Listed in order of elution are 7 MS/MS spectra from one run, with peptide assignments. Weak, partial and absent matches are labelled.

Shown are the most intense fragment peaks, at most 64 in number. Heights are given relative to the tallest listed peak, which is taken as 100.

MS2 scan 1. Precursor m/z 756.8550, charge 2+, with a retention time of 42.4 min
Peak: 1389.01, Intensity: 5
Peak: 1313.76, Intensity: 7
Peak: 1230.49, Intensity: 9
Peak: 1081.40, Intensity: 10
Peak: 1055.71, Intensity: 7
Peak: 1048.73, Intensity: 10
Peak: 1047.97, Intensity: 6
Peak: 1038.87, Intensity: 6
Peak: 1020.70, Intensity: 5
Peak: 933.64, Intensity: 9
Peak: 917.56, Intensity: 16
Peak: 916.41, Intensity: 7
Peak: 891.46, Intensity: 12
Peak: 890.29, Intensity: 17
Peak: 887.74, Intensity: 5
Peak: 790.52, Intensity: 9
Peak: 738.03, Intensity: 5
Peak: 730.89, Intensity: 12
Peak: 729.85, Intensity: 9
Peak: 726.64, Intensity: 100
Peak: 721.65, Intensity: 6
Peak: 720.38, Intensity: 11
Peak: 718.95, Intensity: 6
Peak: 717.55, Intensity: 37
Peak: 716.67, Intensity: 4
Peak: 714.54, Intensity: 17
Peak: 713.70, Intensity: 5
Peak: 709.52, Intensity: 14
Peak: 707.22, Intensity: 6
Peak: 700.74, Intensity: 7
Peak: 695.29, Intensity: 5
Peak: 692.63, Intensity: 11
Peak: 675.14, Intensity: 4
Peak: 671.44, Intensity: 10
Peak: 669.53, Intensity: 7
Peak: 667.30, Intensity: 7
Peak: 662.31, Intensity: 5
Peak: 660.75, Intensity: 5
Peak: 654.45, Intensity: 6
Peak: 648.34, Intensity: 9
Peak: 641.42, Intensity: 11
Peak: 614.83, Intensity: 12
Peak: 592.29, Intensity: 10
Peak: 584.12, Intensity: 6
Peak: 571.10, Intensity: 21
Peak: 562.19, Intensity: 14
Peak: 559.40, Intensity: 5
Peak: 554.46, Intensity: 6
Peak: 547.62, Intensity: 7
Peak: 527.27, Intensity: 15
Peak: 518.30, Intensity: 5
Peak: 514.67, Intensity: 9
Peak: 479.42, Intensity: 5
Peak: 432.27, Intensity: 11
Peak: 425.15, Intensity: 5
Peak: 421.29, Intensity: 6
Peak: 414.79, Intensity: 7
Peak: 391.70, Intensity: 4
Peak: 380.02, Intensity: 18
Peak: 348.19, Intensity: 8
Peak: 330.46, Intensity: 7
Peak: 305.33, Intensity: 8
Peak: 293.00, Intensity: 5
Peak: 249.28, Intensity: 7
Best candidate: EAELHSQK(+43.01)DQER, 0.80
Ion assignments:
y3	432.27
y7	933.64
y9^2+	592.29
y11^2+	692.63
b6	667.30
b9	1081.40
y7-17	916.41
b4-18	425.15
b5-18	562.19

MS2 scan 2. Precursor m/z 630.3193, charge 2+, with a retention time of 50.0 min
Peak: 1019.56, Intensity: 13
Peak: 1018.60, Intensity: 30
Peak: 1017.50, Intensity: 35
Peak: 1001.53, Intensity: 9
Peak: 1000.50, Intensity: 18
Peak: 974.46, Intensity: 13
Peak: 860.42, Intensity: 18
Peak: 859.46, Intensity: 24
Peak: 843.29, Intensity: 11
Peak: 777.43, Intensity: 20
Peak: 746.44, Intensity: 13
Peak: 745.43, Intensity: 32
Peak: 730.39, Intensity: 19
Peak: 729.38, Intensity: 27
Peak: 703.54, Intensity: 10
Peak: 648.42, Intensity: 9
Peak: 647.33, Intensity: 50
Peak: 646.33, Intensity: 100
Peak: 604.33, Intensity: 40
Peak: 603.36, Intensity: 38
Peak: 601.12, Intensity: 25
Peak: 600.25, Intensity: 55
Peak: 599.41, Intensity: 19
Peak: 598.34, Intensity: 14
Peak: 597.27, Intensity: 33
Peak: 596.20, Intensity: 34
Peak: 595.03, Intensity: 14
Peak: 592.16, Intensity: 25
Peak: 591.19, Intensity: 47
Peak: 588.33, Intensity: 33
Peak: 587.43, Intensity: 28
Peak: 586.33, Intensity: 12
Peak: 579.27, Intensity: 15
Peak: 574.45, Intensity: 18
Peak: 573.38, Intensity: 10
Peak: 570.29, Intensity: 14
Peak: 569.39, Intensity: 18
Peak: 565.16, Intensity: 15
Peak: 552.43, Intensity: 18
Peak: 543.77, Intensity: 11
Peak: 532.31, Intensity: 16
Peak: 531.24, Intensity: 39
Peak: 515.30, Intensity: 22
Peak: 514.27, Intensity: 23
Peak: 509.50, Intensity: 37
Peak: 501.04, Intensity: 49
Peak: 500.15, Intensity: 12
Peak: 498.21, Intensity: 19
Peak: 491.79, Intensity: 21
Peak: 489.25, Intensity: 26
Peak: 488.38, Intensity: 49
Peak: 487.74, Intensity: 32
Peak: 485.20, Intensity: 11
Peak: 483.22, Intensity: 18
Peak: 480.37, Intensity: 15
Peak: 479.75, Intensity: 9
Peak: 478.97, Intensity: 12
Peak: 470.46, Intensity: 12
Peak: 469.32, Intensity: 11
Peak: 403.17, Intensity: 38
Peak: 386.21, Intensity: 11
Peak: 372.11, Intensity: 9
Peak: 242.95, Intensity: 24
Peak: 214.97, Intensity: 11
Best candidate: LEGTNVDQGK(+43.01)R, 0.90
Monoisotopic mass: 1258.6266 Da
Bond coverage: 6 of 10
Order not shown by the fragments: L1-E2, G3-T4, G9-R11
Ion assignments:
y3	403.17
y4	531.24
y5	646.33
y6	745.43
y7	859.46
y9	1017.50
y9^2+	509.50
b7	729.38
y3-17	386.21
y4-17	514.27
y9-17	1000.50
b5-17	498.21
a6	586.33
y4 13C	532.31
y5 13C	647.33
y6 13C	746.44
y9-17 13C	1001.53

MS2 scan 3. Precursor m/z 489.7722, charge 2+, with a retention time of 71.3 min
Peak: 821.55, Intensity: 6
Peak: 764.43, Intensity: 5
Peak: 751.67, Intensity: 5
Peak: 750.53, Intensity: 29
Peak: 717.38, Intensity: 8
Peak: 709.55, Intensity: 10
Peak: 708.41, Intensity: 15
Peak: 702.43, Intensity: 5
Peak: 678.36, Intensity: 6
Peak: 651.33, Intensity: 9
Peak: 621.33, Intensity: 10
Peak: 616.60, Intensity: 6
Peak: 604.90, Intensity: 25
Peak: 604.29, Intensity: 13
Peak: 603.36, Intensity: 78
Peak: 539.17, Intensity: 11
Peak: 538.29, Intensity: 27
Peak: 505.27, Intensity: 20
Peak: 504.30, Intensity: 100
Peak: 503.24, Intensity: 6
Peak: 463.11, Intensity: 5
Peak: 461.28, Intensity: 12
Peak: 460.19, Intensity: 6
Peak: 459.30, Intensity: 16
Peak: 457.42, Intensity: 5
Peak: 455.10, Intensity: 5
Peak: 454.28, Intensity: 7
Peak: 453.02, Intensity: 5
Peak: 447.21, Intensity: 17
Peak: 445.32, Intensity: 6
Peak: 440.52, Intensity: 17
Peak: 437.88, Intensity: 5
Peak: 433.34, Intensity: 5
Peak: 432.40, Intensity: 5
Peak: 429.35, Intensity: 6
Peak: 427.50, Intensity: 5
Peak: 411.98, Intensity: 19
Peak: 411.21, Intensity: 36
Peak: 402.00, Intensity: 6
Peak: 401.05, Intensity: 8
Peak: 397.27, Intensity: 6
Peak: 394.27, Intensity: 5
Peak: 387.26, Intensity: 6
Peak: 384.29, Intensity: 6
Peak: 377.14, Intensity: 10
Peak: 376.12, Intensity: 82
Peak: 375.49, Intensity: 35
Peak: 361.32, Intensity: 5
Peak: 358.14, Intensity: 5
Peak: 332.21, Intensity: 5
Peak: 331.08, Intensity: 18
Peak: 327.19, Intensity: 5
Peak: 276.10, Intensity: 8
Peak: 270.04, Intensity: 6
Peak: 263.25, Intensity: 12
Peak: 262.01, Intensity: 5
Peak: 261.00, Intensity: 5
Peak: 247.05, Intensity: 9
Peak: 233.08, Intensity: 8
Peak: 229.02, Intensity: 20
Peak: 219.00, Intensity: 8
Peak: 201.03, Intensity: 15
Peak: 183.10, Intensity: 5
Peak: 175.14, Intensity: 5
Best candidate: DLFVGK(+43.01)TR, 0.90
Monoisotopic mass: 977.5294 Da
Bond coverage: 6 of 7
Order not shown by the fragments: D1-L2
Ion assignments:
y1	175.14
y2	276.10
y3	447.21
y4	504.30
y5	603.36
y6	750.53
y6^2+	375.49
b2	229.02
b3	376.12
b3-18	358.14
a2	201.03
b3 13C	377.14
y4 13C	505.27
y5 13C	604.29
y6 13C	751.67

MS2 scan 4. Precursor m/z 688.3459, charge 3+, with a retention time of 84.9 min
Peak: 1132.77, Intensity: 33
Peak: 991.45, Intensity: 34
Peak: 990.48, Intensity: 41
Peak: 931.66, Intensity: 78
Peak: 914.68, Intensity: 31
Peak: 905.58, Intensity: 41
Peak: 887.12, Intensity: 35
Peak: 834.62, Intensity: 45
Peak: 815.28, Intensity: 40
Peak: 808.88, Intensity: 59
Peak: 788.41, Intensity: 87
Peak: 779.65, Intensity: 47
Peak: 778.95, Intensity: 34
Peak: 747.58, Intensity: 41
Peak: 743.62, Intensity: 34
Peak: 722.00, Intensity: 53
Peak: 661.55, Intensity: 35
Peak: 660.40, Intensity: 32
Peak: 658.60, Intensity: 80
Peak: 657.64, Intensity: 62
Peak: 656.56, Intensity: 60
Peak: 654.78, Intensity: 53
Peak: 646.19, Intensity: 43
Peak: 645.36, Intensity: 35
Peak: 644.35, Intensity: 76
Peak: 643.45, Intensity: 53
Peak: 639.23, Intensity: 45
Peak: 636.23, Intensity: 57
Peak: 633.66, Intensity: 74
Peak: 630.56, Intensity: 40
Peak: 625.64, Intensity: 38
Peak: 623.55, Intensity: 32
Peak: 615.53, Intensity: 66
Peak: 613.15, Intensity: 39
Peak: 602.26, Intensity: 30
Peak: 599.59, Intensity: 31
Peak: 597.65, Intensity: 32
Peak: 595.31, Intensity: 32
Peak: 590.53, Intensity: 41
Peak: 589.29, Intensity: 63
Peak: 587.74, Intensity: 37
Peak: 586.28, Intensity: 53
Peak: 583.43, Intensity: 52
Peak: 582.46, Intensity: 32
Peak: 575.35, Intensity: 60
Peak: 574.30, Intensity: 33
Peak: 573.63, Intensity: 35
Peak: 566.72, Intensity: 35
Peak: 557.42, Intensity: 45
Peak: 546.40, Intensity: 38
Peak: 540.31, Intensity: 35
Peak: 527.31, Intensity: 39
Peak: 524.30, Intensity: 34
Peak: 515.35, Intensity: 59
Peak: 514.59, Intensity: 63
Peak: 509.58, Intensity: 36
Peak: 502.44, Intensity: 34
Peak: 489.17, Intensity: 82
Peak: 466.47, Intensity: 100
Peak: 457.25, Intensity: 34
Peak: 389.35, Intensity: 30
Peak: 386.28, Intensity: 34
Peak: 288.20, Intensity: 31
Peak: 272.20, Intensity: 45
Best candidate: MEGK(+43.01)PVEGFNPSSASLLTR, 0.50; (+43.01)-MEGKPVEGFNPSSASLLTR, 0.30
The fragments leave the site open.
Ion assignments under the best match:
y3	389.35
y4	502.44
y5	589.29
y6	660.40
y7	747.58
y8	834.62
y9	931.66
y9^2+	466.47
y12^2+	625.64
b4	489.17
b5	586.28
b10^2+	566.72
b11^2+	615.53

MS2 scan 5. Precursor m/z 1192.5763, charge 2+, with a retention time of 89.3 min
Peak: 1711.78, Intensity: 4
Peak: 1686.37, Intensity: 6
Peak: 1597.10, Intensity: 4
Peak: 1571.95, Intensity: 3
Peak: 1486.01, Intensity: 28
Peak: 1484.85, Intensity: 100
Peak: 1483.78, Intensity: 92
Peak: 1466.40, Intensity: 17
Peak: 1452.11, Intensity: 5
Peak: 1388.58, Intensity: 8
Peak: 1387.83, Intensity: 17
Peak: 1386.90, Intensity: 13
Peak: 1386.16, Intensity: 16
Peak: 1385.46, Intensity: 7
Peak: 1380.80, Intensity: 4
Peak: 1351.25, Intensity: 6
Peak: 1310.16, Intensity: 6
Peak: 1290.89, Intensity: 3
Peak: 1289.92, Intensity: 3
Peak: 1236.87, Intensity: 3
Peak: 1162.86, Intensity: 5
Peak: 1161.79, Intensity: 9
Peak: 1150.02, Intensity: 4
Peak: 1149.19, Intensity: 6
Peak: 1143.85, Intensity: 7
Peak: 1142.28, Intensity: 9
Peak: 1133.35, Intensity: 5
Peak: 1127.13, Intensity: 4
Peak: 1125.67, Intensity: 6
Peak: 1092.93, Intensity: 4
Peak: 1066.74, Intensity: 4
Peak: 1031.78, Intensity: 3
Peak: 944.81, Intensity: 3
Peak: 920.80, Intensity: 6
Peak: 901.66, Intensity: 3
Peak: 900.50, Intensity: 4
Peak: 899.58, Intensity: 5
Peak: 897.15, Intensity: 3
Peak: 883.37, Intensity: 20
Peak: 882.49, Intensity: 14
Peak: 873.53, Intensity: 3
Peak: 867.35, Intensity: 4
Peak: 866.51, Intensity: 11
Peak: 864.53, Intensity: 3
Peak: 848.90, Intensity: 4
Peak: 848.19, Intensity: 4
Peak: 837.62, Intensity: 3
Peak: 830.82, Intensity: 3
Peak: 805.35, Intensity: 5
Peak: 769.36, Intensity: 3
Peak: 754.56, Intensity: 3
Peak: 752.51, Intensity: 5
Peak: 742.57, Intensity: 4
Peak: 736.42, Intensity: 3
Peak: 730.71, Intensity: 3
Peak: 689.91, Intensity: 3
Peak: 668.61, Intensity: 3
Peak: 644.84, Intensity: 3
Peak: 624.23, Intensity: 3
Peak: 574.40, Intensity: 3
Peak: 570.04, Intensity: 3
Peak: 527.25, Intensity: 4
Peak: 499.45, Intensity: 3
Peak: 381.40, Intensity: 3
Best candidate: EEDANNNLPPPTFTAQQLIDR via the M+1 peak, 0.50; EEDANNNLPPPTFTAQ(+0.98)QLIDR, 0.05
Ion assignments under the best match:
y12	1386.90
y13	1483.78
y13^2+	742.57
y6-18	754.56
b7-18	769.36
b8-18	882.49
b8-17	883.37
a16	1711.78
y13 13C	1484.85

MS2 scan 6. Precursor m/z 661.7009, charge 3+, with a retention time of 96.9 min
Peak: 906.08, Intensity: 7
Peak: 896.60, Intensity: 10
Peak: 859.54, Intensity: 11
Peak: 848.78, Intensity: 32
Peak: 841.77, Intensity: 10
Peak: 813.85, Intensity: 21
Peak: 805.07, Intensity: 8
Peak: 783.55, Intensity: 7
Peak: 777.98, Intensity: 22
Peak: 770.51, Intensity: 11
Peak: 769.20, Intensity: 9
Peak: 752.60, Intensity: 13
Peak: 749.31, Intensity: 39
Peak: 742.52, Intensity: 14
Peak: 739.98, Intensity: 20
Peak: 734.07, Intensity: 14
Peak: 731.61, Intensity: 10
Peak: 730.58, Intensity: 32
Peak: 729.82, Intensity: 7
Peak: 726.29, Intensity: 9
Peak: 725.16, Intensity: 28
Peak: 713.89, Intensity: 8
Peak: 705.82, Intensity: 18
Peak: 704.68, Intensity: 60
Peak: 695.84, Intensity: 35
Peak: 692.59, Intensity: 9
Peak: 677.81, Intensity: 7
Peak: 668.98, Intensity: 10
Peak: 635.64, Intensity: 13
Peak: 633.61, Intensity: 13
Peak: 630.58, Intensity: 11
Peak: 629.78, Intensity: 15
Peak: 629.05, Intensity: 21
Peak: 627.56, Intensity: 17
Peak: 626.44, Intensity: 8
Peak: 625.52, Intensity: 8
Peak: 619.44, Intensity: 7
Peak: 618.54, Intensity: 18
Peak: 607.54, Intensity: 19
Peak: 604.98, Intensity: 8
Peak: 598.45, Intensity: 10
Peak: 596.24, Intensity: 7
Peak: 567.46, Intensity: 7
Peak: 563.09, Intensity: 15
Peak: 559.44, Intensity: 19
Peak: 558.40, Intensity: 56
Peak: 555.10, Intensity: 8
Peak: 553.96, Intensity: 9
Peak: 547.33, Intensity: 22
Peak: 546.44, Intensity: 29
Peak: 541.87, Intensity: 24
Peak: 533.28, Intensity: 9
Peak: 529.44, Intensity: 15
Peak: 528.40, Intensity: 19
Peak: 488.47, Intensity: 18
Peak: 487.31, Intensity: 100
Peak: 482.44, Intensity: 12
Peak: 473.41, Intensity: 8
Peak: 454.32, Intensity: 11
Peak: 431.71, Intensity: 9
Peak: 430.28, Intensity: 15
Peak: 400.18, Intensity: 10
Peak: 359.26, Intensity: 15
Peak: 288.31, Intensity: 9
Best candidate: EVDGVK(+43.01)VLQLETAAGAAIR, 0.85
Monoisotopic mass: 1982.0797 Da
Bond coverage: 8 of 18
Order not shown by the fragments: E1-V7, L8-L10, G15-A16, I18-R19
Ion assignments:
y2	288.31
y3	359.26
y5	487.31
y6	558.40
y8	730.58
y9	859.54
y12^2+	607.54
b7	770.51
b10^2+	563.09
b11^2+	627.56
b12^2+	677.81
b14^2+	749.31
b17^2+	848.78
b13-18^2+	704.68
y4 or y9^2+	430.28
y14^2+ or a7	742.52
y5 13C	488.47
y6 13C	559.44
y8 13C	731.61

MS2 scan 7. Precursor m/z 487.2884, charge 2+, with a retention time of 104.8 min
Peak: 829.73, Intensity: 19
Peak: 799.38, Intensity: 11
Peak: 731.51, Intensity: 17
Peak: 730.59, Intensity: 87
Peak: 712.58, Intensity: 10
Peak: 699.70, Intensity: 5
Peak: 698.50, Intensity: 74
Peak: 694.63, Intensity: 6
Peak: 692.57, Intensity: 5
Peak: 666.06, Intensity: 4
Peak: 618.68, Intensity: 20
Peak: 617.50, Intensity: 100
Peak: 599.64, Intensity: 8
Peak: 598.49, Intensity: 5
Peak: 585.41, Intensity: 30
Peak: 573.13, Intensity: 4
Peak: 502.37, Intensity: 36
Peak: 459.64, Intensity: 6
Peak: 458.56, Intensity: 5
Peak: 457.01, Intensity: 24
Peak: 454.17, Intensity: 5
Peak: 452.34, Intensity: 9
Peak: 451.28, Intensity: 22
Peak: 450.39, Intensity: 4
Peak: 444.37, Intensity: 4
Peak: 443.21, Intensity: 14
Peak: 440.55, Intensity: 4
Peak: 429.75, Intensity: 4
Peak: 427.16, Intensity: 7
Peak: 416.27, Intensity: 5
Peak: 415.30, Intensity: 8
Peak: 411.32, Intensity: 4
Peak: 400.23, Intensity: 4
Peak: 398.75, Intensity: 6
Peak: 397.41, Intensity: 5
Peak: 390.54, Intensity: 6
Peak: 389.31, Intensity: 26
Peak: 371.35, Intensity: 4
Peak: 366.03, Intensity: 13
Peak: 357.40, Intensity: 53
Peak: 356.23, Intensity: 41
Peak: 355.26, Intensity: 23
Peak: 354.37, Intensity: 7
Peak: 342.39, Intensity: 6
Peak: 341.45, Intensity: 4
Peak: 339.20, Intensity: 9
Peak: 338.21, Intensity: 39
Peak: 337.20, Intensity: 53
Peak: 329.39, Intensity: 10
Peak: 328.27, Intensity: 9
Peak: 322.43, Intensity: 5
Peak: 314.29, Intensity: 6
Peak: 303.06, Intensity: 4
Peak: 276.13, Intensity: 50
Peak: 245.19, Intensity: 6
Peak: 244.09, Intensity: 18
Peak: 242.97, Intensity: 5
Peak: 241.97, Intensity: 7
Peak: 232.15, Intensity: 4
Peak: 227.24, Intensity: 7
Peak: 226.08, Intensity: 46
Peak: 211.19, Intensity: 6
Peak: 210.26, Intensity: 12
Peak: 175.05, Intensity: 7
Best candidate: (+43.01)-TVIDILTR, 0.85
Monoisotopic mass: 972.5604 Da
Bond coverage: 7 of 7
Order not shown by the fragments: none
Ion assignments:
y2	276.13
y3	389.31
y4	502.37
y5	617.50
y6	730.59
y6^2+	366.03
y7	829.73
y7^2+	415.30
b2	244.09
b3	357.40
b5	585.41
b6	698.50
b7	799.38
y3-18	371.35
y6-18	712.58
b2-18	226.08
a3	329.39
y5 13C	618.68
b6 13C	699.70
y6 13C	731.51

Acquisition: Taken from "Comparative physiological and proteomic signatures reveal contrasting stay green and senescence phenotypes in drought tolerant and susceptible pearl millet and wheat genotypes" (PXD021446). The study's record names Triticum aestivum and [Pennisetum] glaucum subsp. monodii. SDS/phenol protein extraction, SDS-PAGE pre-fractionation, in-gel trypsin digestion; 1 µg peptides on EASY-Spray C18 50 cm column, 90 min gradient, nESI-MS/MS on LTQ Orbitrap Elite, top-20 CID data-dependent acquisition; NSAF label-free quantification. Conditions of this sample: extract: total protein, SDS-PAGE pre-fractionated, in-gel tryptic digest. Digestion was done with trypsin. How were the spectra acquired? On LTQ Orbitrap Elite, using CID. Low-resolution MS/MS; allow 0.5 m/z on fragment masses.